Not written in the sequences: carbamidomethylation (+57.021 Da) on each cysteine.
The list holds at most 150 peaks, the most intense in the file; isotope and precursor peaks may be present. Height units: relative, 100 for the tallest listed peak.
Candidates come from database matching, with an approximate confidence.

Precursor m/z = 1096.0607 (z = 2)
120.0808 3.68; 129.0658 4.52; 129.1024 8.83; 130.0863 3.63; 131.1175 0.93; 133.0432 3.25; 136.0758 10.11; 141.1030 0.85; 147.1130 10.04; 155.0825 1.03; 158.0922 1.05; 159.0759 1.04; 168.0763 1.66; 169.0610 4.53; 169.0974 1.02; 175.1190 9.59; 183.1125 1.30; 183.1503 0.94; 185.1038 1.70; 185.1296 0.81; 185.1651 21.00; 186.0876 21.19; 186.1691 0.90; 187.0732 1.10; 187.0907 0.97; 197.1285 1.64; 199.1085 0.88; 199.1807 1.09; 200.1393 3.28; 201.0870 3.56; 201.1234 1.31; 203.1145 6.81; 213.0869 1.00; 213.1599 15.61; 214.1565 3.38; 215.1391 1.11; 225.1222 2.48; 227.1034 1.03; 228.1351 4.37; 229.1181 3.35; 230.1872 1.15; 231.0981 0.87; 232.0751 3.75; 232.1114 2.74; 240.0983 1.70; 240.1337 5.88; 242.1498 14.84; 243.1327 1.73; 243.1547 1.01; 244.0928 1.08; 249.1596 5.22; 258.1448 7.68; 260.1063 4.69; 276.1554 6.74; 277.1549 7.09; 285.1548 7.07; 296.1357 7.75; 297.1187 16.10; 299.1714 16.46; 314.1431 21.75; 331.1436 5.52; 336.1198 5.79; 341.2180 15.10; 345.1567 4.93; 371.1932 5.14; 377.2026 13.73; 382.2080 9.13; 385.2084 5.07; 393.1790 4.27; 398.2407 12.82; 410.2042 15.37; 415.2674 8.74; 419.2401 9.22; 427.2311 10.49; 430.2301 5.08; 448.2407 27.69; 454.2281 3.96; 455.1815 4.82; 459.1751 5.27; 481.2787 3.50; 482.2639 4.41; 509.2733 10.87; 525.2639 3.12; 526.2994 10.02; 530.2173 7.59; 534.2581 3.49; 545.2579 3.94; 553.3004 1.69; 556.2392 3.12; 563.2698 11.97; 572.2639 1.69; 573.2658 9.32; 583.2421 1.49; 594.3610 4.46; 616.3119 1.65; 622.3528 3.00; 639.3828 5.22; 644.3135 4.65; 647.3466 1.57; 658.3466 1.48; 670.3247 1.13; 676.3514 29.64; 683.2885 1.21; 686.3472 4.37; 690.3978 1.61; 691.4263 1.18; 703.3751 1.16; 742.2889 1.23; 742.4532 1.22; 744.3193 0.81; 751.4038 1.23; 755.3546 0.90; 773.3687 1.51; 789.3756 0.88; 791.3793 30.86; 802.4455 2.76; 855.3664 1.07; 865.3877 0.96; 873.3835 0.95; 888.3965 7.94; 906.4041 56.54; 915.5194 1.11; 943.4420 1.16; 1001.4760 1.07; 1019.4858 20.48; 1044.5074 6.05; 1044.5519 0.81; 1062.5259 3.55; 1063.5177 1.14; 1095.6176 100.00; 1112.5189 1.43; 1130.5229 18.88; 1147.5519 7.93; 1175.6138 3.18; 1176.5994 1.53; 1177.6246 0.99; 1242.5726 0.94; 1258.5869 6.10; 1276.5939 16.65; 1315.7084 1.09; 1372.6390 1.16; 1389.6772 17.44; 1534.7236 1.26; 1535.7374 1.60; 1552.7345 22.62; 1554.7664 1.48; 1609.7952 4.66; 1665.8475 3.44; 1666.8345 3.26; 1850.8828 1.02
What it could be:
* VLQGQIYLEQLN[+0.9840]DLDATEK, probability 99%
Mods: deamidation on N12 | Bonds covered: 17 of 18 | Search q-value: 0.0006 | Source protein: 26S proteasome non-ATPase regulatory subunit 13 (LOC118280467, A0A2H1VPB4) | Protein positions: 124-142 | Neutral mass: 2190.107 Da | Stretches of unproven order: V1-L2
Peaks accounted for: 906.4041 = y8 | 791.3793 = y7 | 676.3514 = y6 | 448.2407 = y4 | 1552.7345 = y13 | 186.0876 = internal QG | 185.1651 = a2 | 1019.4858 = y9 | 1130.5229 = y10-NH3 | 1389.6772 = y12 | 1276.5939 = y11 | 299.1714 = internal LQG | 213.1599 = b2 | 341.2180 = b3 | 242.1498 = internal LQ | 377.2026 = y3 | 398.2407 = b4 | 563.2698 = y5 | 509.2733 = b5-NH3 | 427.2311 = internal LQGQ | 136.0758 = Imm-Y | 147.1130 = y1 | 526.2994 = b5 | 129.1024 = y1-H2O | 888.3965 = y8-H2O | 1147.5519 = y10 | 258.1448 = y2-H2O | 277.1549 = internal IY | 276.1554 = y2 | 1258.5869 = y11-H2O | 459.1751 = internal N[+0.9840]DLD | 249.1596 = internal IY-CO | 639.3828 = b6 | 371.1932 = internal LEQ | 430.2301 = y4-H2O | 545.2579 = y5-H2O | 130.0863 = y1-NH3 | 534.2581 = internal YLEQ | 214.1565 = internal LQ-CO | 229.1181 = internal LN[+0.9840] | 622.3528 = b6-NH3 | 802.4455 = b7 | 225.1222 = internal LE-H2O | 243.1327 = internal LE | 1535.7374 = y13-H2O isotope | 773.3687 = y7-H2O | 658.3466 = y6-H2O | 201.1234 = internal LN[+0.9840]-CO | 1534.7236 = y13-H2O | 1372.6390 = y12-NH3 | 215.1391 = internal LE-CO | 187.0732 = internal DA | 1001.4760 = y9-H2O | 158.0922 = internal QG-CO | 159.0759 = internal DA-CO | 243.1547 = internal LQ isotope | 213.0869 = internal TE-H2O | 187.0907 = internal QG isotope | 186.1691 = a2 isotope | 231.0981 = internal TE

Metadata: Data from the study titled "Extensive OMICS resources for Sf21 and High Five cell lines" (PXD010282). Organisms in this study: Spodoptera frugiperda and Trichoplusia ni. Recorded for this sample: strain: Sf21; material: cells; extract: tryptic peptides, high pH reversed-phase prefractionated; method: MaxQuant Andromeda peak list, HCD FTMS. Enzymatic digestion was performed using trypsin. Fragment m/z values are singly charged equivalents where a charge could be assigned, and as recorded otherwise.